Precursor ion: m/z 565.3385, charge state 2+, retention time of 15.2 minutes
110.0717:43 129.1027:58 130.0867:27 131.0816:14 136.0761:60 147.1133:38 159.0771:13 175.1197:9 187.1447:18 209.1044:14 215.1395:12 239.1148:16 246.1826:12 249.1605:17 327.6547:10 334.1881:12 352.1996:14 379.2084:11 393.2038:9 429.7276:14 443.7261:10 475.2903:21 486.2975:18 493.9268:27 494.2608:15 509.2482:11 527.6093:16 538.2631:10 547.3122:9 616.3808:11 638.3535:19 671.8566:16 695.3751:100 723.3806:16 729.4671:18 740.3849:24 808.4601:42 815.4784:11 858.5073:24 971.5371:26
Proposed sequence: SALELNKINK
Confidence: 99%
Alternative assignments: n/a
Mods: none; Backbone bonds with an ion: 5 of 9; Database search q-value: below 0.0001; Taxon: Nitratidesulfovibrio vulgaris; Neutral mass: 1128.662 Da
Fragment assignments: 129.10 is y1-H2O; 147.11 is y1; 130.09 is y1-NH3; 858.51 is y7; 729.47 is y6; 486.30 is y8(2+); 131.08 is a2; 159.08 is b2; 616.38 is y5
Looks chimeric with: ITHADGKYLGYGTAVK (3+, m/z 565.30): 215.14 is b2; 246.18 is y2; 352.20 is b3; 475.29 is y5; 538.26 is b5; 638.35 is y6; 695.38 is y7; 723.38 is b7; 808.46 is y8

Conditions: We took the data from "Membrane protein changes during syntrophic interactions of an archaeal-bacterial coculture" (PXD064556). Species in the dataset: Nitratidesulfovibrio vulgaris str. Hildenborough and Methanococcus maripaludis S2. Recorded for this sample: material: whole cells; medium: CCMA medium, anaerobic, 37 °C; time: stationary phase. The proteins were cleaved with trypsin. How were the spectra acquired? On Orbitrap Exploris 480, using HCD.